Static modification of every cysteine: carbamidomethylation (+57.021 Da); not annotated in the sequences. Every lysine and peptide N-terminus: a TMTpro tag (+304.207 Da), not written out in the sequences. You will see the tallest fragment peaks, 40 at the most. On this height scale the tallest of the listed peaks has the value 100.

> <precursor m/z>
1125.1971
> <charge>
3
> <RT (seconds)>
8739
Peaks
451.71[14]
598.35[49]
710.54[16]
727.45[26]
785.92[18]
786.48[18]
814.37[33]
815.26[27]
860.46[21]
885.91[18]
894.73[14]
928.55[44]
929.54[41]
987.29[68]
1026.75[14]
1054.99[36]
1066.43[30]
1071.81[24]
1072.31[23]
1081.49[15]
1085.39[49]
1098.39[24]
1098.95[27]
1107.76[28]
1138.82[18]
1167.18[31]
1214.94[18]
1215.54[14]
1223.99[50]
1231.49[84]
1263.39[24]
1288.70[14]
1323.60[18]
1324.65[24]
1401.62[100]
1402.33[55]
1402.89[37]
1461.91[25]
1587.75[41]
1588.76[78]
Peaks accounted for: 598.35 y2 +FK, 727.45 y3 +E, 814.37 y4 +S, 928.55 y5 +N, 1098.39 y7 +GL, 785.92 y11^2, 987.29 y14^2 +WDT, 1071.81 y16^2 +GL, 1231.49 b7, 1288.70 b8 +G, 1401.62 b9 +L, 1587.75 b10 +W, 1138.82 b16^2, 1167.18 b17^2 +G, 1223.99 b18^2 +L, 1461.91 b22^2, 1081.49 y7-17, 1323.60 y9-18, 1066.43 b6-18
Potential peptides:
- WDEDSFFGLWDTNDDQGLNSEFK (high, 99%)
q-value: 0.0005
Measured neutral mass: 3372.569 Da
Order taken from the database: W1-F7, D11-T12, N13-Q16

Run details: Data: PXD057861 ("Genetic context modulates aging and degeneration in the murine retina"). The biological material was derived from Mus musculus. Recorded for this sample: material: retina; mixed conditions: nine mouse strains at 4, 12 and 18 months, both sexes, plus pooled carrier channel. Digestion: trypsin. Which instrument and fragmentation? Orbitrap Eclipse and CID. The fragment scans are low resolution (about ±0.5 m/z).